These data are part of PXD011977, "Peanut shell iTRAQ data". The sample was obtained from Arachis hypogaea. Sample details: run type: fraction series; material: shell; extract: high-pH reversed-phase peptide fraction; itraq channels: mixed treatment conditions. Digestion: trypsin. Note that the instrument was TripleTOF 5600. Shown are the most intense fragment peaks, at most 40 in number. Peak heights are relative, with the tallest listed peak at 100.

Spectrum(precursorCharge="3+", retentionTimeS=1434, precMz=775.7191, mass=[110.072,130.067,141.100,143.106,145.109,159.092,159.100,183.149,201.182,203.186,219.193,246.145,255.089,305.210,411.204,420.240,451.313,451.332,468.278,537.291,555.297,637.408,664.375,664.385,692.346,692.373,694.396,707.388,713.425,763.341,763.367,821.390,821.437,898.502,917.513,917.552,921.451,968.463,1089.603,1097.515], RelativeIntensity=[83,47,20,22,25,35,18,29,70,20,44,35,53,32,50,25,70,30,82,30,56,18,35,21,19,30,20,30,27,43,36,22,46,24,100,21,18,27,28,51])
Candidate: [iTRAQ8plex]-YSHEFEESNGFGWK[iTRAQ8plex], probability 99%
Chemical formula: C93[13C]14H149N25[15N]2O31
Precursor mass error: +1.4 ppm
Bonds covered: 9 of 13
Precursor neutral mass: 2324.135 Da
Residues the ladder does not order: E7-N9, G10-G12
Peak labels: 110.07 imm. H, 159.09 imm. W, 305.21 cleaved tag, 411.20 b4 2+, 451.31 y1, 468.28 b1, 537.29 b2-H2O, 555.30 b2, 637.41 y2, 664.38 a3, 692.37 b3, 821.39 b4, 898.50 y5, 968.46 b5, 1097.52 b6